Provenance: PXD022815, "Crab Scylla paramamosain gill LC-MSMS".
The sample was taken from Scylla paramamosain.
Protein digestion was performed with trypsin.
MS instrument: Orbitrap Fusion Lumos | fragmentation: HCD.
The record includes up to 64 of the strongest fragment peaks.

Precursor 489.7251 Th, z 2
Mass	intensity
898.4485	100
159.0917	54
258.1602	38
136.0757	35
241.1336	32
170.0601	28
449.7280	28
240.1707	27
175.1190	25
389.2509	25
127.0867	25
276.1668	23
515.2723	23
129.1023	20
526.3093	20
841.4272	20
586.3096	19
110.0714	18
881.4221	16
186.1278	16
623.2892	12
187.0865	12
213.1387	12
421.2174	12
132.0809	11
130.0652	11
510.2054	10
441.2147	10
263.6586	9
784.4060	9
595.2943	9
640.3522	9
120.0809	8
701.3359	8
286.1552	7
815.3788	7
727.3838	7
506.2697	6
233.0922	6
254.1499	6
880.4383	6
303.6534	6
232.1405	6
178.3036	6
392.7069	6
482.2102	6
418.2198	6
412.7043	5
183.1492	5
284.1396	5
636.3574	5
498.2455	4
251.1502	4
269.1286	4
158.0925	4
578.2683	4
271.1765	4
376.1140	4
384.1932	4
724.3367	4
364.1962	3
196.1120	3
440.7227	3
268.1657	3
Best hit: YNDAPWGR [99%]
Modified residues: none | Calculated mass: 977.4355 Da | Precursor mass error: +0.1 ppm | Bonds covered: 7 of 7 | Protein: Laminin subunit gamma-1 (O3P69_006102, A0AAW0U5X4) | Location: 348-355 | Observed mass: 977.436 Da | Order not fixed by the main ion series: none
Fragment matches: 175.12 (y1), 232.14 (y2), 418.22 (y3), 515.27 (y4), 586.31 (y5), 701.34 (y6), 815.38 (y7), 158.09 (y1-NH3), 498.25 (y4-NH3), 376.11 (b3-NH3), 136.08 (imm(Y)), 159.09 (imm(W))